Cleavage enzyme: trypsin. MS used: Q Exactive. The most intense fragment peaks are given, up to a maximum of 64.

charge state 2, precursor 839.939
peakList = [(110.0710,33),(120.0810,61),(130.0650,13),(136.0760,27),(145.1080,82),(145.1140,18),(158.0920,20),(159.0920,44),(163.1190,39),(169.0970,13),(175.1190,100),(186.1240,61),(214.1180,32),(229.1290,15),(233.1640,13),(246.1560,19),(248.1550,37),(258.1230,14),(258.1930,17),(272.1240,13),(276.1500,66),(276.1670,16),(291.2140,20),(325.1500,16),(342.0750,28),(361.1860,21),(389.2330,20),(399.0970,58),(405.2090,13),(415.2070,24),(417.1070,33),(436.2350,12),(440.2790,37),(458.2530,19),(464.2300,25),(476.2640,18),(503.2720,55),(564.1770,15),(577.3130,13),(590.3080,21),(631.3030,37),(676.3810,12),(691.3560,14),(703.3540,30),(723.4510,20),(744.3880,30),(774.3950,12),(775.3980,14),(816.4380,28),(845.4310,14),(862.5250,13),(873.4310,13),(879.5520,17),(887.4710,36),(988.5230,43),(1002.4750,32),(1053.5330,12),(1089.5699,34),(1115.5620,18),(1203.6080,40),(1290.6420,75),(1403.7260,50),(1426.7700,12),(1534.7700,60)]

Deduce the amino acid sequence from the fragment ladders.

The precursor appears at m/z 839.939 with charge 2+; its neutral mass is 1677.863 Da.

The y-ion series, read from the C-terminus, with a start of 19.018 (water plus a proton):
y1 175.1190: +156.1012 = R
y2 246.1560: +71.0370 = A
y4 503.2720: +257.1160 = perhaps A + W, or E + Q (order unknown)
y6 703.3540: +200.0820 = perhaps A + E (order unknown)
y7 816.4380: +113.0840 = L/I
y8 887.4710: +71.0330 = A
y9 988.5230: +101.0520 = T
y10 1089.5699: +101.0469 = T
y11 1203.6080: +114.0381 = N
y12 1290.6420: +87.0340 = S
y13 1403.7260: +113.0840 = L/I
What remains between the final y ion and the whole peptide (MH+)? 275.14 = M with the terminal +144.10

The b series is read from the N-terminus and starts from a proton (1.007):
b1 276.1500: +275.1427 = M with the terminal +144.10
b2 389.2330: +113.0830 = L/I
b3 476.2640: +87.0310 = S
b4 590.3080: +114.0440 = N
b5 691.3560: +101.0480 = T

The steps fix [iTRAQ4plex]-MLSNTTAL[gap 200.0820][gap 257.1160]AR, where a mass stands for residues that they leave open. I and L are not distinguished.

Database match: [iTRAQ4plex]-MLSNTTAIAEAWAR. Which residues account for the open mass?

AE weighs 200.080, for the gap of 200.0820.
AW weighs 257.116, for the gap of 257.1160.
Its calculated mass is 1677.863 Da, and the precursor gives 1677.863.

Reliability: 99%
Annotation:
- 175.1190: y1
- 246.1560: y2
- 503.2720: y4
- 703.3540: y6
- 816.4380: y7
- 887.4710: y8
- 988.5230: y9
- 1089.5699: y10
- 1203.6080: y11
- 1290.6420: y12
- 1403.7260: y13
- 276.1500: b1
- 389.2330: b2
- 476.2640: b3
- 590.3080: b4
- 691.3560: b5
- 158.0920: y1-NH3
- 229.1290: y2-NH3
- 415.2070: y3-NH3
- 458.2530: b3-H2O
- 774.3950: b6-H2O
- 845.4310: b7-H2O
- 248.1550: a1
- 258.1230: AW internal
- 272.1240: AEA internal
- 159.0920: imm. W
- 145.1080: cleaved tag